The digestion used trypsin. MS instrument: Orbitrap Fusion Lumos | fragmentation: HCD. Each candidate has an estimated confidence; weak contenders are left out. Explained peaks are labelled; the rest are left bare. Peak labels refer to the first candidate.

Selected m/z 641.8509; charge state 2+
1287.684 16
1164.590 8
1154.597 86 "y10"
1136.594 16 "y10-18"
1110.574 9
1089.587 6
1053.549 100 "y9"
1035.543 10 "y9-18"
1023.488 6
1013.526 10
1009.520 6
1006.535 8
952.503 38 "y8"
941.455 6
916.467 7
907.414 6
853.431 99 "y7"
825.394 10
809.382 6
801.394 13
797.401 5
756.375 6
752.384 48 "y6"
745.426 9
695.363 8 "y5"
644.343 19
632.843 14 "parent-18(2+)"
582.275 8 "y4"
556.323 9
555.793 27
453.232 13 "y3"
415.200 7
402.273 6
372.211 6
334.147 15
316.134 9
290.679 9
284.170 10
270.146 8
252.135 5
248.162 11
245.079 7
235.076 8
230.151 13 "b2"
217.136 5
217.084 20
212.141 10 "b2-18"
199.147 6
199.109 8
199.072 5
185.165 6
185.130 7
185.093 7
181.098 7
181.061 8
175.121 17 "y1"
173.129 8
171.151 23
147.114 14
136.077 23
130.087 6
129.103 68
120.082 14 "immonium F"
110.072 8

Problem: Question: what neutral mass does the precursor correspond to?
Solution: Evaluating 2 × (m/z − 1.00728) gives 1281.687 Da.

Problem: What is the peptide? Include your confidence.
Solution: KTTVTGIEMFR
How sure: 0.99

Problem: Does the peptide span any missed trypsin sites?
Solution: 1; cleavage was missed after K1.

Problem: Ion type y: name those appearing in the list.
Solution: y1, y3, y4, y5, y6, y7, y8, y9 and y10.

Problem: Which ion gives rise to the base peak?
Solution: The signal at m/z 1053.549 is annotated y9: the last 9 residues (TVTGIEMFR), charge 1+.

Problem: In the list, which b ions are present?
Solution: b2.